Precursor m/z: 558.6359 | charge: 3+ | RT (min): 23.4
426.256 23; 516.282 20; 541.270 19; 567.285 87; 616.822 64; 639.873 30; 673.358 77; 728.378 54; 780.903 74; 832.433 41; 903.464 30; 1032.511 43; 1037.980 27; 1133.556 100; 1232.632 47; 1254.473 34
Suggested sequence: LSQLVTEAYKDAHAK, probability 0.99
Calculated mass: 1672.8784 Da | Precursor mass error: +4.4 ppm | Backbone bonds with an ion: 8 of 14 | Measured neutral mass: 1672.886 Da
Explained peaks: y5 at 541.270 | y10++ at 567.285 | y11++ at 616.822 | y12++ at 673.358 | y13-H2O++ at 728.378 | y14++ at 780.903 | y7 at 832.433 | y8 at 903.464 | y9 at 1032.511 | y10 at 1133.556 | y11 at 1232.632

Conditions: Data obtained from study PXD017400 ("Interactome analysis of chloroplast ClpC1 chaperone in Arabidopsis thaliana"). Sample: Arabidopsis thaliana. Strep-Tactin XT affinity purification, SDS-PAGE, 6 gel slices per lane, in-gel trypsin digestion, nanoLC C18 100 min gradient, Q Exactive data-dependent MS/MS. Conditions of this sample: material: rosette leaf, StrepTactin affinity eluate. enzyme=trypsin. MS instrument: Q Exactive.